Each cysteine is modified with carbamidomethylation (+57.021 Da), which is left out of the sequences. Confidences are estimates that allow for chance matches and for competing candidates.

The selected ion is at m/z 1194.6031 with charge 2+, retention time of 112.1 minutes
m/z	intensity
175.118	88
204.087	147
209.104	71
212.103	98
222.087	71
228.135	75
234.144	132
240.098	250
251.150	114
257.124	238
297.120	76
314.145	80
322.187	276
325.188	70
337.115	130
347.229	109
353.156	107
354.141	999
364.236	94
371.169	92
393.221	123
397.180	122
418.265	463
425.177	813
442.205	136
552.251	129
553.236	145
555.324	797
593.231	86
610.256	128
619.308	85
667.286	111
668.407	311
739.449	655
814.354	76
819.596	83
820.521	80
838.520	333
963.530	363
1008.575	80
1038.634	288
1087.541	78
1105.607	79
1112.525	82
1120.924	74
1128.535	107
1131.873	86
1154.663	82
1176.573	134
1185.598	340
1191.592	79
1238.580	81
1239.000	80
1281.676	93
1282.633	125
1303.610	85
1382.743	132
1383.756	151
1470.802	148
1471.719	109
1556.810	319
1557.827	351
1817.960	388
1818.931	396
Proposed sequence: QQNAQGGFSSTQDTVVALHALSK isolated at M+1 (75%); else QQNAQGGFSSTQ(deam)DTVVALHALSK (15%)
Source protein: Alpha-2-macroglobulin (A2M, P01023); Residues: 1241-1263; Protein's organism: Homo sapiens; Measured neutral mass: 2387.192 Da (M+1 peak)
Identified fragments (first sequence): internal-HA (209.104); y2 (234.144); b2-17 (240.098); internal-LH (251.150); b2 (257.124); internal-QNA (314.145); internal-ALH (322.187); y3 (347.229); b3-18 (353.156); b3-17 (354.141); b3 (371.169); internal-ALHA (393.221); y4 (418.265); b4-17 (425.177); b4 (442.205); b5-18 (552.251); b5-17 (553.236); y5 (555.324); b6-17 (610.256); b7-17 (667.286); y6 (668.407); y7 (739.449); b8-17 (814.354); y8 (838.520); y10 (1038.634); b22-17^2 (1112.525); precursor-17^2 (1185.598); y13 (1382.743); y13 13C (1383.756); y15 (1556.810); y15 13C (1557.827); y18 (1817.960)

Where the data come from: Sample origin: Homo sapiens. Sample conditions: material: colon mucosa biopsy; clinical group: rheumatoid arthritis, gastrointestinal healthy; method: label-free LC-MS/MS, Q Exactive Plus, positive DDA. The proteins underwent trypsin digestion. Fragmentation was carried out by HCD.